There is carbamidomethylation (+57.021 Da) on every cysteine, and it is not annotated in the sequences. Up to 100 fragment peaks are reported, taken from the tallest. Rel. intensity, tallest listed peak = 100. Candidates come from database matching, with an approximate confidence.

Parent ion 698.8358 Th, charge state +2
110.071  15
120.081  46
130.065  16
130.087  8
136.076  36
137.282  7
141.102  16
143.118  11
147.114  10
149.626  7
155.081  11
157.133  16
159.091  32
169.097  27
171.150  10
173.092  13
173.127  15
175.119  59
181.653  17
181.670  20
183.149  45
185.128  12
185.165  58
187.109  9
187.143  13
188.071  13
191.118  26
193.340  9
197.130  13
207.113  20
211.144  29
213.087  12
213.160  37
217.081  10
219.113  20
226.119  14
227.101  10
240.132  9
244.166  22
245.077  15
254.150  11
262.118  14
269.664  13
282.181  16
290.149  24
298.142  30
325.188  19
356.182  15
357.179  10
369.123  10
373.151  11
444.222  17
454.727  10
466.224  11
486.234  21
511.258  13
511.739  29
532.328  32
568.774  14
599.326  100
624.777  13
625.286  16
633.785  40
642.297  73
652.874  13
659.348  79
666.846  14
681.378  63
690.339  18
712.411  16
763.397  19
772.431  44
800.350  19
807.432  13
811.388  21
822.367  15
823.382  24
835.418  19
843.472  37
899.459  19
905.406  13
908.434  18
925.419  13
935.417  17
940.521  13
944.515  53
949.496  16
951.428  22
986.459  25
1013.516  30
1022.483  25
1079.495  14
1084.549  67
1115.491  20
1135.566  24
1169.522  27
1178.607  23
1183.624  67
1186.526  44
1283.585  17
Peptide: LPAESVTHWNGW
Match probability: 99%
Not ruled out: -
Modifications: none
Elemental formula: C65H89N17O18
Calculated monoisotopic mass: 1395.6571 Da
Intensity explained: 20%
From protein: Possible oxidoreductase (Rv3368c, O50397)
Protein positions: 203-214
Measured neutral mass: 1395.657 Da
Fragment annotation: 262.118 = y2; 800.350 = y6; 986.459 = y8; 1115.491 = y9; 1186.526 = y10; 1283.585 = y11; 642.297 = y11^2; 211.144 = b2; 282.181 = b3; 511.258 = b9^2; 1135.566 = b10; 633.785 = y11-NH3^2; 183.149 = a2; 298.142 = int(PAE); 110.071 = imm H; 159.091 = imm W

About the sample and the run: The sample comes from Mycobacterium tuberculosis H37Rv. Cleavage enzyme: trypsin. Instrument = Orbitrap Eclipse.